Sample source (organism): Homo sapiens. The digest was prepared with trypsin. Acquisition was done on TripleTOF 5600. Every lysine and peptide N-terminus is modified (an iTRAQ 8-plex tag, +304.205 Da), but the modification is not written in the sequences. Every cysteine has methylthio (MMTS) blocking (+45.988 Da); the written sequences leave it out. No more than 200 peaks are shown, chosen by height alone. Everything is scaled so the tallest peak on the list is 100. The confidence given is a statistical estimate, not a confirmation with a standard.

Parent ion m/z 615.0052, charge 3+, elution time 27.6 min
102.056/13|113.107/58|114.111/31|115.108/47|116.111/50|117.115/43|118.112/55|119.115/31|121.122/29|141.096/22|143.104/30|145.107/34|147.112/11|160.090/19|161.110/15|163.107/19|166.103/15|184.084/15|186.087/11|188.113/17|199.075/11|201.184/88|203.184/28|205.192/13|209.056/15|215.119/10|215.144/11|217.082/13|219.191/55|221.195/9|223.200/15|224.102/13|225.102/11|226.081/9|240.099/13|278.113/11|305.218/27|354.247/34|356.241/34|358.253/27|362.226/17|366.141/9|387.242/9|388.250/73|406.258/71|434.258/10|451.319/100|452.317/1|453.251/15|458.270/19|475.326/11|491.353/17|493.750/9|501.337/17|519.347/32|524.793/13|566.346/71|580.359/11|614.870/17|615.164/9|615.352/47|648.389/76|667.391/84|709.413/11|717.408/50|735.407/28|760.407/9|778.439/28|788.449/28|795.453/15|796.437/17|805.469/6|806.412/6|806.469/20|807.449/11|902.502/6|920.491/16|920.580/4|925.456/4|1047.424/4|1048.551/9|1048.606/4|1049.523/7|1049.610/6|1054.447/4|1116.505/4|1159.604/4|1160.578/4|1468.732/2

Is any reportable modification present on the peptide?
No modification to report.

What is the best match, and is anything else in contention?
TIESANQQTDK
Conf.: almost certain, 99%

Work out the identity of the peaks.
y1 at 451.319, y3 at 667.391, b3 at 648.389, b1 at 406.258, y2 at 566.346, reporter ion at 113.107, reporter ion at 118.112, reporter ion at 116.111, b4-H2O at 717.408, reporter ion at 115.108, reporter ion at 117.115, b2 at 519.347, reporter ion at 114.111, reporter ion at 119.115, reporter ion at 121.122, b5-H2O at 788.449, y4-NH3 at 778.439, b4 at 735.407, b5 at 806.469, a2 at 491.353, b2-H2O at 501.337, b6 at 920.491, y5-H2O(2+) at 453.251, y4 at 795.453, Imm-E at 102.056, internal ES at 217.082, internal AN at 186.087, b7 at 1048.551, b6-H2O at 902.502, b8-NH3 at 1159.604

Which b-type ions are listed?
b1, b2, b3, b4, b5, b6 and b7.